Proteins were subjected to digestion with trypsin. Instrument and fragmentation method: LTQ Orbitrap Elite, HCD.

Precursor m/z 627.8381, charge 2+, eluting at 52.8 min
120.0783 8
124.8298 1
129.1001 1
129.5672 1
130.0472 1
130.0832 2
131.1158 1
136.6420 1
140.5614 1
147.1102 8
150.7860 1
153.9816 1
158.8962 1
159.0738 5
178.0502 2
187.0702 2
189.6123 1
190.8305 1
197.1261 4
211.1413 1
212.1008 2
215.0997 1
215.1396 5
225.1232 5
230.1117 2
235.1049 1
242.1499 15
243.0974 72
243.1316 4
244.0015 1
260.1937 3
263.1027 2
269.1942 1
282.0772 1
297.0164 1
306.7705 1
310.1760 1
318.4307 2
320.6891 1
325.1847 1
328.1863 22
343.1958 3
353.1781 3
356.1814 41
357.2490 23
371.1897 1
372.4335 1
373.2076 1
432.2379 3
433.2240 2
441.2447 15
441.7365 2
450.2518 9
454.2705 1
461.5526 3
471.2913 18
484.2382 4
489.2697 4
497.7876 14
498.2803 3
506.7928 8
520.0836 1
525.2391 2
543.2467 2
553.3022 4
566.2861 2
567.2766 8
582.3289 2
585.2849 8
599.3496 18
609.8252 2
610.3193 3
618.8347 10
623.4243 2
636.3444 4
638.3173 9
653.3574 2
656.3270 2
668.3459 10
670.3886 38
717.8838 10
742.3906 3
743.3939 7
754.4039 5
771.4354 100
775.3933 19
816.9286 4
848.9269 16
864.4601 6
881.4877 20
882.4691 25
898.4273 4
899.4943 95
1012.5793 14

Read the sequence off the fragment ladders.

The neutral mass calculated from the precursor m/z 627.8381 and charge 2+ is 1253.662 Da.

y ions in order from the C-terminus, measured from water plus a proton (19.018):
y1 147.1102: +128.0924 = K
y2 260.1937: +113.0835 = L/I
y3 357.2490: +97.0553 = P
y4 471.2913: +114.0423 = N
y5 599.3496: +128.0583 = Q
y6 670.3886: +71.0390 = A
y7 771.4354: +101.0468 = T
y8 899.4943: +128.0589 = Q
y9 1012.5793: +113.0850 = L/I
Last y ion to whole peptide (MH+): 242.09 = a gap, perhaps N + Q

In the b series, reading runs from the N-terminus and begins at a proton (1.007):
b2 243.0974: +242.0901 = a gap, perhaps N + Q
b3 356.1814: +113.0840 = L/I
b4 484.2382: +128.0568 = Q
b5 585.2849: +101.0467 = T
b6 656.3270: +71.0421 = A
b8 898.4273: +242.1003 = a gap, perhaps N + Q
Delta mass, final b ion to full peptide (MH+ minus water): 338.23 = an unread stretch

What the steps support is [242.0901]LQTAQNPLK; they leave the rest open. Read L as L or I.

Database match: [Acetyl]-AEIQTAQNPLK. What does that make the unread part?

242.0901 Da is [Acetyl]-AE, whose residues add up to 242.090.
Calculated mass 1253.662 Da; observed 1253.662 Da.

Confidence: confident
Marked peaks: 147.1102 (y1), 260.1937 (y2), 357.2490 (y3), 471.2913 (y4), 599.3496 (y5), 670.3886 (y6), 771.4354 (y7), 899.4943 (y8), 450.2518 (y8++), 1012.5793 (y9), 506.7928 (y9++), 243.0974 (b2), 356.1814 (b3), 484.2382 (b4), 585.2849 (b5), 656.3270 (b6), 898.4273 (b8), 454.2705 (y4-NH3), 582.3289 (y5-NH3), 653.3574 (y6-NH3), 754.4039 (y7-NH3), 881.4877 (y8-H2O), 882.4691 (y8-NH3), 441.2447 (y8-H2O++), 441.7365 (y8-NH3++), 497.7876 (y9-H2O++), 498.2803 (y9-NH3++), 567.2766 (b5-H2O), 638.3173 (b6-H2O), 215.0997 (a2), 328.1863 (a3), 618.8347 (prec-H2O++), 212.1008 (int. NP), 215.1396 (int. EI-CO), 225.1232 (int. EI-H2O), 230.1117 (int. QT), 242.1499 (int. IQ), 243.1316 (int. EI), 325.1847 (int. NPL), 343.1958 (int. IQT), 371.1897 (int. EIQ)